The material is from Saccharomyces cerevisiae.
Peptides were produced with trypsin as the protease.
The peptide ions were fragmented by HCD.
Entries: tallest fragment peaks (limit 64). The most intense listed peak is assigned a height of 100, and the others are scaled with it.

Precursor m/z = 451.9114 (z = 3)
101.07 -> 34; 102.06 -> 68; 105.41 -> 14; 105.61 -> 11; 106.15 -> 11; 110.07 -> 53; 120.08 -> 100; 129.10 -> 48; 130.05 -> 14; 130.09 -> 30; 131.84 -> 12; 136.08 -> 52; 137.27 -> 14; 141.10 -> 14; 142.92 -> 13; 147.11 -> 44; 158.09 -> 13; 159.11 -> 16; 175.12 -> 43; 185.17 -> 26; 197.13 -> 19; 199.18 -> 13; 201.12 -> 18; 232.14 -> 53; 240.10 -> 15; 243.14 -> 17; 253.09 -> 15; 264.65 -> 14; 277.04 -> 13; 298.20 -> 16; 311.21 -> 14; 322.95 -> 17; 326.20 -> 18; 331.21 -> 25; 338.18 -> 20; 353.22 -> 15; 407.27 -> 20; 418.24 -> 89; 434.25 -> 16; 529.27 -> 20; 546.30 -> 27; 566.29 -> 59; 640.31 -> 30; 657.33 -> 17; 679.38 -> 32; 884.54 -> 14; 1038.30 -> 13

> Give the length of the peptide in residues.
It has 12 residues.

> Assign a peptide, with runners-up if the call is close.
- SLHDLLEQSVGR | very high

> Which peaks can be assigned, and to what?
175.12 y1, 232.14 y2, 331.21 y3, 418.24 y4, 546.30 y5, 201.12 b2, 338.18 b3, 566.29 b5, 679.38 b6, 158.09 y1-NH3, 529.27 y5-NH3, 264.65 y5-H2O(2+), 657.33 y6-H2O, 101.07 Q immonium, 102.06 E immonium, 110.07 H immonium